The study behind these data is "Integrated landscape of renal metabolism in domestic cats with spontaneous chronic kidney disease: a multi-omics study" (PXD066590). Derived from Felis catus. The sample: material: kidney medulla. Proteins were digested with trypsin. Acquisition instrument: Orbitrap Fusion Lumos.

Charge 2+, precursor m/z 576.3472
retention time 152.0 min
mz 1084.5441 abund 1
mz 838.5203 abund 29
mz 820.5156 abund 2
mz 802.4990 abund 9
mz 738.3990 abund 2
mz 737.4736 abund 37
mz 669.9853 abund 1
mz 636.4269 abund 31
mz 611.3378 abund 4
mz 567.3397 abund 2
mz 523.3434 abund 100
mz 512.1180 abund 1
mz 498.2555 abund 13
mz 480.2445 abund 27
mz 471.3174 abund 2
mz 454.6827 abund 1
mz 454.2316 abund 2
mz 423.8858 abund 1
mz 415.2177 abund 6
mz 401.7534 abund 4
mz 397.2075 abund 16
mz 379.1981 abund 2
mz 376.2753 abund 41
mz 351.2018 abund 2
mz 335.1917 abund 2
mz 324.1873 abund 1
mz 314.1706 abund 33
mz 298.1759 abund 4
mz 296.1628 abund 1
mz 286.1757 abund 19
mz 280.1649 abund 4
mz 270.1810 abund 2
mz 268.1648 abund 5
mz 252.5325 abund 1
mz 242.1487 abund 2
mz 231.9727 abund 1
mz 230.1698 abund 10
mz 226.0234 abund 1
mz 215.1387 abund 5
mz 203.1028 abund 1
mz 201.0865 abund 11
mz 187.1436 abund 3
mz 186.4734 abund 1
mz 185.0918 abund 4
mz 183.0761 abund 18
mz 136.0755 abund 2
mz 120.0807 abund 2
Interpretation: [Acetyl]-SALTTLFK[TMT6plex]
ID confidence: near certain
Other contenders: none
Chemical formula: C51[13C]4H91N10[15N]O15
Monoisotopic mass: 1150.6801 Da
Mass error: -0.2 ppm
Backbone bonds with an ion: 6 of 7
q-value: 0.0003
Protein's organism: Felis catus
Marked peaks: y2 523.3434 | y1 376.2753 | y4 737.4736 | b3 314.1706 | y3 636.4269 | y5 838.5203 | a3 286.1757 | b2-H2O 183.0761 | b4-H2O 397.2075 | b5-H2O 498.2555 | b2 201.0865 | intact tag 230.1698 | b4 415.2177 | internal LT 215.1387 | internal TT-H2O 185.0918 | b6-H2O 611.3378 | internal LT-CO 187.1436 | immonium F 120.0807 | y5-H2O 820.5156 | precursor-H2O 2+ 567.3397 | b3-H2O 296.1628 | internal TT 203.1028